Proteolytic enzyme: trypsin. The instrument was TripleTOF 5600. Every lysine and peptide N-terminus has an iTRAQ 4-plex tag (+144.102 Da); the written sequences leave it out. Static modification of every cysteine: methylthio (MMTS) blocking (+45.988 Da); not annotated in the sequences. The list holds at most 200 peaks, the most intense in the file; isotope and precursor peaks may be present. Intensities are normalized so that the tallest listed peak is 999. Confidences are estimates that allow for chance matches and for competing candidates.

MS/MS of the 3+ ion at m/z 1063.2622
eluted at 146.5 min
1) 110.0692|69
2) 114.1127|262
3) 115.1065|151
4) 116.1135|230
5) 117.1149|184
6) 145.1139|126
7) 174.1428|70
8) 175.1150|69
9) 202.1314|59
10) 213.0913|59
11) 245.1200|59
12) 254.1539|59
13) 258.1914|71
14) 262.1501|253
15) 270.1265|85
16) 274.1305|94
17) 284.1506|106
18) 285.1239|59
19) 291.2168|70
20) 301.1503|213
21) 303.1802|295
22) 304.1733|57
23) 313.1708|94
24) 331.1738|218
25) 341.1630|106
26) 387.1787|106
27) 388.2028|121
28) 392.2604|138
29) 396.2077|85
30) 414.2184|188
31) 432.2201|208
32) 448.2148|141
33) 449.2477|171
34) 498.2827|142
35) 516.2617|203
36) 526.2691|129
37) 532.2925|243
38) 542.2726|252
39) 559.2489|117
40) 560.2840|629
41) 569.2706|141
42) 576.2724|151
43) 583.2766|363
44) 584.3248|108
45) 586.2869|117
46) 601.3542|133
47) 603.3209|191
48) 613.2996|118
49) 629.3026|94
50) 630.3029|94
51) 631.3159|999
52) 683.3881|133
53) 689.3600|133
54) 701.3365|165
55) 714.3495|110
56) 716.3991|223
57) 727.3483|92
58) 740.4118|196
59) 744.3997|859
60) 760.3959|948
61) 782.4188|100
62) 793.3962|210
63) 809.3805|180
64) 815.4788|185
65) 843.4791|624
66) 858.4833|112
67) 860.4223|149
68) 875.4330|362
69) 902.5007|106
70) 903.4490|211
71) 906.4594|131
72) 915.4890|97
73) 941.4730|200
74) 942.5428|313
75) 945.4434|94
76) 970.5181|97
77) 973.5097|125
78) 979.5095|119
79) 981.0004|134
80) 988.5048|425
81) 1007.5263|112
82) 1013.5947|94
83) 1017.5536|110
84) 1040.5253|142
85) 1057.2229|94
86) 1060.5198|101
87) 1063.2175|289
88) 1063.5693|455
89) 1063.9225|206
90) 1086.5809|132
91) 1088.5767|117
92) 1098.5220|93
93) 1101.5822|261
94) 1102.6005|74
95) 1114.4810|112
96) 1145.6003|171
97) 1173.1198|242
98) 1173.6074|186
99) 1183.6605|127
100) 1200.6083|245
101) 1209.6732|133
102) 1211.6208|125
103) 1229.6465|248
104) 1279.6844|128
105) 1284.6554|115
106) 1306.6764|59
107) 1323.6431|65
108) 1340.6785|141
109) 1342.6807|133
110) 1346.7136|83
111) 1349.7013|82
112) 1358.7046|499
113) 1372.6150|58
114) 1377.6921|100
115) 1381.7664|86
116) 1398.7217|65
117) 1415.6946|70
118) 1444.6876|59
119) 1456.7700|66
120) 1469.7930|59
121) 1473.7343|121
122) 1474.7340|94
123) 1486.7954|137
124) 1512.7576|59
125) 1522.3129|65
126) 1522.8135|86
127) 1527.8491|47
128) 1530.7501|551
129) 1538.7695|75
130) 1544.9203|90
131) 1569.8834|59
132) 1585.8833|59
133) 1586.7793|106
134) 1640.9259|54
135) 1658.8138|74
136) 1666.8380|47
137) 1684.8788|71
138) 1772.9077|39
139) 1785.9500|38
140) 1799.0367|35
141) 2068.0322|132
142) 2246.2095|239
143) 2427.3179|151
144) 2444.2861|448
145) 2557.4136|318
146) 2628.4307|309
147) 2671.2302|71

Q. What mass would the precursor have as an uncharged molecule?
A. 3186.765 Da, obtained as 3 × (m/z − 1.00728).

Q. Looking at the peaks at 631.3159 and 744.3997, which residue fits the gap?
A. Gap: 113.0838 | Match: leucine or isoleucine (L/I) | Residue mass: 113.0841

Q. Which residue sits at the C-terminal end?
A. That is arginine (R).

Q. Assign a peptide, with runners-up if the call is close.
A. GETQALVVATLGTKGDEQIIDALQGESR
Confidence: very likely

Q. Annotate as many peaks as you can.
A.
b5 631.3159
y7 760.3959
b6 744.3997
b4 560.2840
b7 843.4791
y14 1530.7501
y12 1358.7046
y22 2444.2861
y9 988.5048
y8 875.4330
y23 2557.4136
b8 942.5428
y24 2628.4307
a2 303.1802
reporter ion 114.1127
y10 1101.5822
y2 262.1501
b4-18 542.2726
y11 1229.6465
y21(2+) 1173.1198
y20 2246.2095
reporter ion 116.1135
b2 331.1738
internal TQA 301.1503
b3 432.2201
a5 603.3209
b3-18 414.2184
a7 815.4788
reporter ion 117.1149
y5 576.2724
y22-17 2427.3179
reporter ion 115.1065
y12-18 1340.6785
y4 448.2148
y17(2+) 981.0004
y6 689.3600
b11-18 1209.6732
y11-18 1211.6208
y13 1473.7343
b5-18 613.2996
y5-17 559.2489
precursor-18(3+) 1057.2229
b9 1013.5947
y13+i 1474.7340
y14-18 1512.7576
b1 202.1314
y2-17 245.1200
b14-17 1640.9259